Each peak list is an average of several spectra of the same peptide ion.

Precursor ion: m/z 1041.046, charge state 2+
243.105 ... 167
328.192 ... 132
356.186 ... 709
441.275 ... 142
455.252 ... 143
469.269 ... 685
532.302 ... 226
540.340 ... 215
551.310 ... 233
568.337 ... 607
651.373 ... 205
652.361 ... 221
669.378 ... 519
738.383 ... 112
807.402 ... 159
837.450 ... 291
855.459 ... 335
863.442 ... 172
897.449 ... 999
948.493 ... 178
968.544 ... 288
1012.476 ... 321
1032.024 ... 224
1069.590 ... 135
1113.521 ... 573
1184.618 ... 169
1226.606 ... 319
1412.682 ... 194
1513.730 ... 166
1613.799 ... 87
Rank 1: NAGLIVTWITDPMHGNTIK - almost certain
PTMs: none
Elemental formula: C93H149N25O27S
Theoretical neutral mass: 2080.0775 Da
Explained intensity: 92%
Ions assigned:
243.105,b3
328.192,a4
356.186,b4
441.275,a5
469.269,b5
532.302,y5
540.340,a6
551.310,b6-NH3
568.337,b6
651.373,b7-H2O
652.361,b7-NH3
669.378,b7
837.450,b8-H2O
855.459,b8
863.442,y15^2
897.449,y8
948.493,y17^2
968.544,b9
1012.476,y9
1032.024,prec-H2O^2
1069.590,b10
1113.521,y10
1184.618,b11
1226.606,y11
1513.730,y13

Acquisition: In terms of species, the sample is from Zea mays. The peptide ions were fragmented by CID.